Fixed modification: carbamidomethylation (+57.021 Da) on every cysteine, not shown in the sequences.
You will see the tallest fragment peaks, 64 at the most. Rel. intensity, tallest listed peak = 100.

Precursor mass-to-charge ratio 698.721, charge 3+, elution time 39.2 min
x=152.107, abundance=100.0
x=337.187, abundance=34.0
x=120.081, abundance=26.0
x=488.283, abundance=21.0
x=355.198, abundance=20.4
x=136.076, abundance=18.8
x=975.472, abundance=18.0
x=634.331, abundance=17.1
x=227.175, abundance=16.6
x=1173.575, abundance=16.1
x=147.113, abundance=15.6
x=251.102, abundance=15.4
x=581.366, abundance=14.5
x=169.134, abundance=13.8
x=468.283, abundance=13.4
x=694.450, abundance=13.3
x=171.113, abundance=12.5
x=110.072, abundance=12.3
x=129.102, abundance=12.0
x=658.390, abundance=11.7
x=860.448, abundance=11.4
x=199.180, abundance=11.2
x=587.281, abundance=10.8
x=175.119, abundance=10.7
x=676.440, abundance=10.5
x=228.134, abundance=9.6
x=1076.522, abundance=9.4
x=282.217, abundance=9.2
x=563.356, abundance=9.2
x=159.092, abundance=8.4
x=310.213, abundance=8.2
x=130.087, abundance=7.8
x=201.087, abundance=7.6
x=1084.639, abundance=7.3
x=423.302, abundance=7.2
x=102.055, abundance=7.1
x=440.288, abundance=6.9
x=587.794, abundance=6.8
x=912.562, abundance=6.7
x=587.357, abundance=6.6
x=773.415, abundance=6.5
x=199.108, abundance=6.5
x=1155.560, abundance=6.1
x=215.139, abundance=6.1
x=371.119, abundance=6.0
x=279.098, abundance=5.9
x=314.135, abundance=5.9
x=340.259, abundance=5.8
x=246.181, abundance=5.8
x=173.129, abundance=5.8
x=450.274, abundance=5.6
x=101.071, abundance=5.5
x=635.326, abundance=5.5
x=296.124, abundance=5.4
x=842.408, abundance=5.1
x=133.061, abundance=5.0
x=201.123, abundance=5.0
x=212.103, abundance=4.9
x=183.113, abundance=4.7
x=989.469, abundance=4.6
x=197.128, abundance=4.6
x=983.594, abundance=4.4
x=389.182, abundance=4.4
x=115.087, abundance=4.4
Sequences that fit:
1. GTK(+68.03)ILLINPTDSDAVGNAVK (0.99)
PTMs: crotonylation on K3 | Bonds covered: 14 of 19 | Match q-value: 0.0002 | Neutral mass: 2093.141 Da
Peak labels: 337.187 = b3-H2O, 488.283 = y5, 355.198 = b3, 975.472 = y10, 1173.575 = y12, 147.113 = y1, 581.366 = b5, 468.283 = b4, 694.450 = b6, 129.102 = y1-H2O, 658.390 = y7, 860.448 = y9, 676.440 = b6-H2O, 228.134 = internal AVG, 1076.522 = y11, 563.356 = b5-H2O, 130.087 = y1-NH3, 440.288 = a4, 587.357 = y6, 773.415 = y8, 1155.560 = y12-H2O, 314.135 = internal PTD, 340.259 = internal ILL, 246.181 = y2, 450.274 = b4-H2O, 296.124 = internal PTD-H2O

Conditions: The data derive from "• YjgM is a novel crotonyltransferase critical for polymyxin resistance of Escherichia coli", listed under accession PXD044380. Origin (species): Escherichia coli. Sample details: material: whole-cell protein; genotype: wild type; extract: crotonyl-lysine peptide enrichment. Protein digestion was performed with trypsin. Mass spectrometer Q Exactive, fragmentation HCD.